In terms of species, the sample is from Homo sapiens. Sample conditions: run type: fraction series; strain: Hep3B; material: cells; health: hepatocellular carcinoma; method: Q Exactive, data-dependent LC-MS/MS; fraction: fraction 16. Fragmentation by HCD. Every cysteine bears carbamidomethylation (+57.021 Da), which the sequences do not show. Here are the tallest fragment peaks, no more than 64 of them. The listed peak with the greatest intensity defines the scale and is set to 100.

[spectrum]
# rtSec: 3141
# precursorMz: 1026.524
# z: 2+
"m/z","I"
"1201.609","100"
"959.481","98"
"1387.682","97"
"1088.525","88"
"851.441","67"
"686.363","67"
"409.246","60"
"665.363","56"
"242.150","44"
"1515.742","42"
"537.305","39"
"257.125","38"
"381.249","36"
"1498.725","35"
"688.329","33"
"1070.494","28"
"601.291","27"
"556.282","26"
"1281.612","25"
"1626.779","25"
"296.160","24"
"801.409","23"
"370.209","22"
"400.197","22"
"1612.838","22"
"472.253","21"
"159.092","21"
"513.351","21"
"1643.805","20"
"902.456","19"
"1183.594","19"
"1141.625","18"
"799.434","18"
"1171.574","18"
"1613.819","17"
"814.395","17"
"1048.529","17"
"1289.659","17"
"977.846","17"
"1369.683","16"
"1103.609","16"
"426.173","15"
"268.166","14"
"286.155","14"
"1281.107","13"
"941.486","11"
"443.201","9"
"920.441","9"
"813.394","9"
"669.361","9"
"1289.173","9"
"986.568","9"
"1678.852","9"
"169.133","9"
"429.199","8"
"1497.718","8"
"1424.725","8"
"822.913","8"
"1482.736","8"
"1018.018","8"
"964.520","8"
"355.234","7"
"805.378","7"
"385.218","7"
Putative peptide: (-17.03)-QAIIQQWLEGTLSESTHK (99%)
PTMs: cyclisation to pyroglutamate on the N-terminus
Bonds covered: 13 of 17
From protein: Conserved oligomeric Golgi complex subunit 2 (COG2, Q14746)
Species: Homo sapiens
Neutral mass: 2051.033 Da
Order not fixed by the main ion series: Q1-I3, T16-K18
Identified fragments: {"1201.61": "y11", "959.48": "y9", "1387.68": "y12", "1088.53": "y10", "851.44": "b7", "409.25": "b4", "665.36": "b6", "242.15": "internal IQ", "1515.74": "y13", "537.31": "b5", "257.13": "internal QQ", "381.25": "a4", "1498.73": "y13-17", "688.33": "y6", "601.29": "y5", "1626.78": "y14-17", "296.16": "b3", "801.41": "y7", "370.21": "internal IQQ", "472.25": "y4", "159.09": "imm(W)", "1643.81": "y14", "902.46": "y8", "1183.59": "y11-18", "1369.68": "y12-18", "268.17": "a3", "443.20": "internal QQW", "813.39": "y14-18(2+)", "1497.72": "y13-18", "1018.02": "precursor-17(2+)", "964.52": "b8", "355.23": "internal IIQ", "385.22": "y3"}